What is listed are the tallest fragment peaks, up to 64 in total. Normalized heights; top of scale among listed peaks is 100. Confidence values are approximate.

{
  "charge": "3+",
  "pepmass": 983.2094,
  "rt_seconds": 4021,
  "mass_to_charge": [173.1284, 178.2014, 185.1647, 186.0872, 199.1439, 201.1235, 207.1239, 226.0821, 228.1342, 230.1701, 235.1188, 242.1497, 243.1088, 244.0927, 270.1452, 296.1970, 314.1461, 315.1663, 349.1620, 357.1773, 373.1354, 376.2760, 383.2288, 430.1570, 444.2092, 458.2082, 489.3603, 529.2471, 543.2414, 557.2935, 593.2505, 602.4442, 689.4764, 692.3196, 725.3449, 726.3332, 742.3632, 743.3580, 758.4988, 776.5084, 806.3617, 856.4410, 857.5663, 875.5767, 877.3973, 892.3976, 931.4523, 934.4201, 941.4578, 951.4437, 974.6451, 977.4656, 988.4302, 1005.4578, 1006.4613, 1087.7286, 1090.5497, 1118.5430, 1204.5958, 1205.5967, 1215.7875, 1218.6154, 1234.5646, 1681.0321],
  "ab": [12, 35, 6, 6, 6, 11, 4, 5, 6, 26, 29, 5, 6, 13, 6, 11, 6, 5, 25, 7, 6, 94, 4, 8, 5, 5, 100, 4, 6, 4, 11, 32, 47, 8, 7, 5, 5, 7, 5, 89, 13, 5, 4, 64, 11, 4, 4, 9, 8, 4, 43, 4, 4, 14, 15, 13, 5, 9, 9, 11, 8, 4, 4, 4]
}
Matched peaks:
- 376.2760: y1
- 489.3603: y2
- 602.4442: y3
- 689.4764: y4
- 776.5084: y5
- 875.5767: y6
- 974.6451: y7
- 1087.7286: y8
- 1215.7875: y10
- 201.1235: b2
- 557.2935: b5
- 743.3580: b7
- 856.4410: b8
- 1090.5497: b10
- 1204.5958: b11
- 758.4988: y5-H2O
- 857.5663: y6-H2O
- 296.1970: b3-H2O
- 725.3449: b7-H2O
- 726.3332: b7-NH3
- 173.1284: a2
- 186.0872: internal NA
- 199.1439: internal VV
- 207.1239: internal PH-CO
- 226.0821: internal NE-H2O
- 228.1342: internal LN
- 235.1188: internal PH
- 242.1497: internal GAI
- 243.1088: internal NAG
- 244.0927: internal NE
- 314.1461: internal NAGA
- 315.1663: internal SLN
- 349.1620: internal PHN
- 357.1773: internal LNE
- 373.1354: internal NEE
- 430.1570: internal NEEG
- 444.2092: internal SLNE
- 458.2082: internal NPM[Oxidation]V
- 529.2471: internal PM[Oxidation]VNA
- 593.2505: internal PHNPM[Oxidation]
- 692.3196: internal PHNPM[Oxidation]V
- 230.1701: whole tag
- 1205.5967: b11 iso1
Candidate: LSLNEEGIPHNPM[Oxidation]VNAGAIVVSSLIK[TMT6plex] (0.95)
PTMs: oxidation on M13 and a TMT 6/10/11-plex tag on K26 | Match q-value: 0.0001 | Species: Mus musculus | Neutral mass: 2946.606 Da | Stretches of unproven order: L1-S2, L3-E5, E6-G7, P9-H10, P12-A16, G17-A18

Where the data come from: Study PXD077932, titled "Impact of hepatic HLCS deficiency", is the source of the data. Species of origin: Mus musculus. Recorded for this sample: run type: fraction series; material: liver; genotype: Hlcs floxed; time: 24 h fasted; tmt mix: eGFP-injected control and iCre-injected Hlcs liver knockout; fraction: 6. The peptides result from digestion with trypsin. The fragmentation method was HCD, and the measurements were made on Orbitrap Fusion Lumos.